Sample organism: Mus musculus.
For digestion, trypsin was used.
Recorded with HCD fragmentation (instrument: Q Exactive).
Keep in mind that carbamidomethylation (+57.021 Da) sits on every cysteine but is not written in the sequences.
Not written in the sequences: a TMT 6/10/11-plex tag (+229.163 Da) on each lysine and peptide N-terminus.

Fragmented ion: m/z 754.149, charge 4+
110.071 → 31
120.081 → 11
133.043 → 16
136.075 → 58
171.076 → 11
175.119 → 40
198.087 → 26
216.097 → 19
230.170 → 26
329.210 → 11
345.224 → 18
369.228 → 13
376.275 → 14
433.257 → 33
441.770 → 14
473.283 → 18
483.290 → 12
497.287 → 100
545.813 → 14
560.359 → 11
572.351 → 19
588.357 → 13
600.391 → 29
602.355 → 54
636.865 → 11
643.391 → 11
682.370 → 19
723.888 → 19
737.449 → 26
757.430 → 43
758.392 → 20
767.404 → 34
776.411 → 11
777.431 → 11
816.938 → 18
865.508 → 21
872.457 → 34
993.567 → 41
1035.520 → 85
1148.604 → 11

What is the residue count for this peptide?
25 residues in total.

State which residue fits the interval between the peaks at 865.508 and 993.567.
Measured gap 128.059 versus residue mass 128.059: a match to glutamine (Q).

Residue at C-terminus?
Arginine [R].

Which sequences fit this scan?
* VTGLHQQPLCTSVNTIYDNAVQGLR, probability 99%

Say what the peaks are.
y1+ (175.119) | y3+ (345.224) | y4+ (473.283) | y5+ (572.351) | y6+ (643.391) | y7+ (757.430) | y8+ (872.457) | y9+ (1035.520) | y10+ (1148.604) | b4+ (600.391) | b5+ (737.449) | b5++ (369.228) | b6+ (865.508) | b6++ (433.257) | b7+ (993.567) | b7++ (497.287) | b8++ (545.813) | b9++ (602.355) | b10++ (682.370) | b12++ (776.411) | b11-H2O++ (723.888) | b12-H2O++ (767.404) | b13-H2O++ (816.938) | int. NT-H2O (198.087) | int. NT (216.097) | imm(H) (110.071) | imm(C(cam)) (133.043) | imm(Y) (136.075) | intact tag (230.170)

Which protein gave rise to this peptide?
Leucine-rich repeat-containing protein 59 (Lrrc59, Q922Q8), residues 268 to 292.

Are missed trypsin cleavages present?
Zero missed sites.